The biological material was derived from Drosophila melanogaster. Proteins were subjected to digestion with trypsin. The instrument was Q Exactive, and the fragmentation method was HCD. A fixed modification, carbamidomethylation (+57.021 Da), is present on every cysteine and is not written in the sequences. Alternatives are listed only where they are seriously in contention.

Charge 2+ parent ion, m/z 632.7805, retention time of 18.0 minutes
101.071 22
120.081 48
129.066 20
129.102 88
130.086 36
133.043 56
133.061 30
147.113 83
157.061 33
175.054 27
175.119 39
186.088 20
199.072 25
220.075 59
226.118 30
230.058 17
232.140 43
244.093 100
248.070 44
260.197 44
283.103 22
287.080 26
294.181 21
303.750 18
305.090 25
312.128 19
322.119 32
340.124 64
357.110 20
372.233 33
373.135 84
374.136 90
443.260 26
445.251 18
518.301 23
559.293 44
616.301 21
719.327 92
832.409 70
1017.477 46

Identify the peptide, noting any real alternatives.
CSGQLCNNVGR (99%)

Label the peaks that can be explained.
719.327	y6+
832.409	y7+
220.075	a2+
133.043	a1+
248.070	b2+
559.293	y5+
232.140	y2+
175.119	y1+
287.080	b3-H2O+
305.090	b3+
101.071	imm(Q)
445.251	y4+
230.058	b2-H2O+

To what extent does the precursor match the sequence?
Against the calculated m/z of 632.7797, the error is +1.3 ppm.

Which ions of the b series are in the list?
b2 and b3.